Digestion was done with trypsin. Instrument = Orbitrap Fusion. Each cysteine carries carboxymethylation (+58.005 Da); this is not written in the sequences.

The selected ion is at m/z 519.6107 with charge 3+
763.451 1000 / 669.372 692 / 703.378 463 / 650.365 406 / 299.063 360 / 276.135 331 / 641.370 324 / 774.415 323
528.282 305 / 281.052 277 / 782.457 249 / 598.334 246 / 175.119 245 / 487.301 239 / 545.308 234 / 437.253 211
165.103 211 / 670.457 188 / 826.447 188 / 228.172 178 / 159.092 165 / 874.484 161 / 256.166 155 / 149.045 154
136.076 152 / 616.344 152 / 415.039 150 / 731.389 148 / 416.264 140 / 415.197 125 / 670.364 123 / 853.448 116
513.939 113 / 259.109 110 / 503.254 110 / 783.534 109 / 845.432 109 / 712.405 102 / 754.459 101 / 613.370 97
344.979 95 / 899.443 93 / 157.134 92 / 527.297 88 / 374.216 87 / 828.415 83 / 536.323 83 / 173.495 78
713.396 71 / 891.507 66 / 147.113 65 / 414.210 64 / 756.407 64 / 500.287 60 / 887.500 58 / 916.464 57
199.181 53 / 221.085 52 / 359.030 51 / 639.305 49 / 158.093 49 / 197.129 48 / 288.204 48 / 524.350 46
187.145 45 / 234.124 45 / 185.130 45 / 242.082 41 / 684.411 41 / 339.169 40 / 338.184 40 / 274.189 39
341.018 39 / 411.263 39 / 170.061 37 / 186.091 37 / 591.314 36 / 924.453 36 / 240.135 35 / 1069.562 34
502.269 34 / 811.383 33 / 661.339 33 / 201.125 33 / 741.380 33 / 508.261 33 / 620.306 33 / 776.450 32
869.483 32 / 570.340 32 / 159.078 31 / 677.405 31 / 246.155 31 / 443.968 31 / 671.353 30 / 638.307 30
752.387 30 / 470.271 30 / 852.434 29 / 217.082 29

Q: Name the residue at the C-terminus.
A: Arginine, symbol R.

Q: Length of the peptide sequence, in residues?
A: A total of 12 residues.

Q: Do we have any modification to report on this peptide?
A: No, there is none to report.

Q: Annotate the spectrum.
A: 175.119 y1+ +R, 288.204 y2+ +I, 416.264 y3+ +Q, 545.308 y4+ +E, 731.389 y5+ +W, 845.432 y6+ +N, 916.464 y7+ +A, 415.197 b3+ +REE, 528.282 b4+ +L, 641.370 b5+ +I, 712.405 b6+ +A, 826.447 b7+ +N, 158.093 y1-NH3+, 527.297 y4-H2O+, 828.415 y6-NH3+, 414.210 y6-H2O++, 899.443 y7-NH3+, 500.287 a4+, 613.370 a5+, 684.411 a6+, 513.939 parent-NH3+++, 159.092 immonium W

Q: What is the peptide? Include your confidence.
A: REELIANWEQIR (prob. 0.99)

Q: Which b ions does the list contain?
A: b3, b4, b5, b6 and b7.

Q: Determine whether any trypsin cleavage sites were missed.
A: The sequence shows 1: after R1.

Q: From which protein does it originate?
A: Spectrin alpha chain, non-erythrocytic 1 (SPTAN1, A0A8D1ZZX4), residues 348 to 359; the same sequence is also encoded elsewhere (other genes: 29).